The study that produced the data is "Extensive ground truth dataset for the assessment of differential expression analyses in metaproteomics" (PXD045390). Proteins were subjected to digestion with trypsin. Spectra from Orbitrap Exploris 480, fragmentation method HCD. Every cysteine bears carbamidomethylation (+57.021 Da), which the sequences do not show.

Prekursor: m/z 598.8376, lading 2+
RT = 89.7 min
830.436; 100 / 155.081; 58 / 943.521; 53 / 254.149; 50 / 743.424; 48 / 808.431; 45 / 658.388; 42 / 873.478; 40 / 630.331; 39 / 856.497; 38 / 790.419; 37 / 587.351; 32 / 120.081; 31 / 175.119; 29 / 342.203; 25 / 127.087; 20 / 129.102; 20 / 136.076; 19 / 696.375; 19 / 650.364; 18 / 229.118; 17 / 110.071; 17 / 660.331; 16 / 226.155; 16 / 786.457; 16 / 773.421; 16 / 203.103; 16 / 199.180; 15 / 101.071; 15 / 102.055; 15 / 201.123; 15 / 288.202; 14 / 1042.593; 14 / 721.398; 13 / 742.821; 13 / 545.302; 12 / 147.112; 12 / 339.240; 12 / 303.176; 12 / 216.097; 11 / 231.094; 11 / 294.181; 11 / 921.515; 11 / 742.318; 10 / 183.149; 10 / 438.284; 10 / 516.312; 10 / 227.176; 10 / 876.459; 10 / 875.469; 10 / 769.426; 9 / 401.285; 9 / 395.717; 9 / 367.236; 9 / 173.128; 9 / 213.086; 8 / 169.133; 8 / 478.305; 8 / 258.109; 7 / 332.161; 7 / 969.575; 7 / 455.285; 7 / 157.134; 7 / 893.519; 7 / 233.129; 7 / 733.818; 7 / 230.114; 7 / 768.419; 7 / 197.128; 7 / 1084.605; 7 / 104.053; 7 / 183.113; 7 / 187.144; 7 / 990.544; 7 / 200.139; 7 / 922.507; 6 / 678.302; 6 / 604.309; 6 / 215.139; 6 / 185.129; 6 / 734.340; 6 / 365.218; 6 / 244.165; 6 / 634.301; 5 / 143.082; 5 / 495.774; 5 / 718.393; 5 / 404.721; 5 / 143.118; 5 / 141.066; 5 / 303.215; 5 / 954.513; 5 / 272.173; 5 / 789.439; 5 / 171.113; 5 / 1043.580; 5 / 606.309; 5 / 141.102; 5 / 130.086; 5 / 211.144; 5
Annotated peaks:
mz,ion
175.119,y1 +R
303.176,y2 +Q
545.302,y4 +LE
660.331,y5 +D
773.421,y6 +L
830.436,y7 +G
943.521,y8 +L
1042.593,y9 +V
155.081,b2 +GP
254.149,b3 +V
367.236,b4 +L
127.087,a2
226.155,a3
339.240,a4
342.203,int(LDL)
101.071,immonium Q
102.055,immonium E
Match: GPVLGLDLEQR (prob. 0.99)
Formula: C52H89N15O17; Calculated mass: 1195.6561 Da; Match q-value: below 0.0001; Precursor neutral mass: 1195.661 Da; Stretches of unproven order: G1-P2, L8-E9
Likely interfering peptide: RPIAPDASLSQAADILR (3+), giving y2 288.202, y3 401.285, b4 438.284, y4 516.312, y5 587.351, b6 650.364, y6 658.388, b7 721.398, b8 808.431, y8 873.478, b9 921.515